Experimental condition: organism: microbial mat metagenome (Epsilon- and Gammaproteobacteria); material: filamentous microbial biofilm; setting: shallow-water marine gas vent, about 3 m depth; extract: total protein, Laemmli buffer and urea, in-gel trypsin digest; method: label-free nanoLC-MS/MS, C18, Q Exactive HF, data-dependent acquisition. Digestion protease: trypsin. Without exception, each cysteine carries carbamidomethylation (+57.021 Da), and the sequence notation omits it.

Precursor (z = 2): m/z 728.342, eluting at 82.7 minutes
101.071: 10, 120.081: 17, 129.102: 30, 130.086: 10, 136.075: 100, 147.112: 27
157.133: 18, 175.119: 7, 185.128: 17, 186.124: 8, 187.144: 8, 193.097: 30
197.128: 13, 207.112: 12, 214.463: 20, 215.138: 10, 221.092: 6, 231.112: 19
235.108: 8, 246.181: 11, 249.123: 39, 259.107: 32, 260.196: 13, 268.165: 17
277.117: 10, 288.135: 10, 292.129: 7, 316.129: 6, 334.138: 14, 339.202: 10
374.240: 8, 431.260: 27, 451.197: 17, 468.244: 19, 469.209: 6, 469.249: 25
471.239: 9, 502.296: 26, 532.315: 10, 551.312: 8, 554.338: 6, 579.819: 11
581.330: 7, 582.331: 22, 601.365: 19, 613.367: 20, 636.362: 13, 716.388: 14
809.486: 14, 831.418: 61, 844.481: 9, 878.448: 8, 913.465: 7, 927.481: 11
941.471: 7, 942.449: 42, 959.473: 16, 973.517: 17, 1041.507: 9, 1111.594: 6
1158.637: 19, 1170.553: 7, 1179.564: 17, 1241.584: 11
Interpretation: EFGYQN[Deamidated]DVAGNIK
Confidence: 0.99
Competing matches: none in contention
Calculated monoisotopic mass: 1454.6678 Da; Cleavages seen: 11 of 12; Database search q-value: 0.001; Precursor neutral mass: 1454.669 Da
Fragment assignments:
136.075: Imm-Y
831.418: y(8)
942.449: y(9)-NH3
249.123: a(2)
259.107: b(2)-H2O
129.102: y(1)-H2O
193.097: int(GY-CO)
147.112: y(1)
431.260: y(4)
502.296: y(5)
601.365: y(6)
120.081: Imm-F
1179.564: y(11)
959.473: y(9)
334.138: b(3)
716.388: y(7)
260.196: y(2)
130.086: y(1)-NH3
277.117: b(2)
101.071: Imm-Q
471.239: y(9)-H2O++
374.240: y(3)
941.471: y(9)-H2O
292.129: int(YQ)
316.129: b(3)-H2O
221.092: int(GY)